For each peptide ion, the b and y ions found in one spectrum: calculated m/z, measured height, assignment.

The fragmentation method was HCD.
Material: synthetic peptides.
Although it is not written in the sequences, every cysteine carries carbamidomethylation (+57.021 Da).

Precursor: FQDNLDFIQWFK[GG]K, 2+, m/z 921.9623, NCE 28
m/z=147.113, height=18, ion=y1
m/z=276.134, height=82, ion=b2
m/z=389.251, height=55, ion=y2
m/z=391.161, height=28, ion=b3
m/z=505.204, height=21, ion=b4
m/z=536.319, height=55, ion=y3
m/z=618.288, height=39, ion=b5
m/z=722.398, height=73, ion=y4
m/z=733.315, height=33, ion=b6
m/z=784.399, height=27, ion=y11^2
m/z=848.428, height=9, ion=y12^2
m/z=848.910, height=8, ion=b12^2
m/z=850.457, height=89, ion=y5
m/z=880.384, height=10, ion=b7
m/z=963.541, height=58, ion=y6
m/z=993.468, height=19, ion=b8
m/z=1110.609, height=57, ion=y7
m/z=1121.526, height=16, ion=b9
m/z=1225.636, height=100, ion=y8
m/z=1307.605, height=9, ion=b10
m/z=1338.720, height=26, ion=y9
m/z=1452.763, height=30, ion=y10
m/z=1567.790, height=77, ion=y11

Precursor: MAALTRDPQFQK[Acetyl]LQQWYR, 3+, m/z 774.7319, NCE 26
m/z=175.119, height=7, ion=y1
m/z=203.085, height=30, ion=b2
m/z=274.122, height=17, ion=b3
m/z=338.182, height=12, ion=y2
m/z=492.750, height=13, ion=b9^2
m/z=524.262, height=16, ion=y3
m/z=566.284, height=5, ion=b10^2
m/z=652.320, height=28, ion=y4
m/z=715.366, height=43, ion=b12^2
m/z=759.382, height=15, ion=b7
m/z=780.379, height=40, ion=y5
m/z=782.407, height=7, ion=y11^2
m/z=893.463, height=43, ion=y6
m/z=899.967, height=5, ion=b15^2
m/z=917.971, height=8, ion=y13^2
m/z=968.495, height=39, ion=y14^2
m/z=984.493, height=17, ion=b9
m/z=1025.037, height=30, ion=y15^2
m/z=1060.555, height=100, ion=y16^2
m/z=1063.568, height=20, ion=y7
m/z=1096.074, height=34, ion=y17^2
m/z=1131.562, height=6, ion=b10
m/z=1191.627, height=18, ion=y8
m/z=1259.620, height=6, ion=b11
m/z=1338.695, height=5, ion=y9
m/z=1429.726, height=5, ion=b12

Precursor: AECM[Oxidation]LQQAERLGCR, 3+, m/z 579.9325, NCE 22
m/z=201.087, height=26, ion=b2
m/z=331.182, height=1, ion=y5^2
m/z=361.118, height=11, ion=b3
m/z=392.171, height=1, ion=y3
m/z=395.703, height=3, ion=y6^2
m/z=431.222, height=9, ion=y7^2
m/z=495.251, height=15, ion=y8^2
m/z=508.153, height=4, ion=b4
m/z=559.280, height=28, ion=y9^2
m/z=615.822, height=23, ion=y10^2
m/z=617.271, height=4, ion=b10^2
m/z=621.237, height=5, ion=b5
m/z=689.340, height=33, ion=y11^2
m/z=749.296, height=3, ion=b6
m/z=769.355, height=100, ion=y12^2
m/z=833.877, height=1, ion=y13^2
m/z=877.354, height=1, ion=b7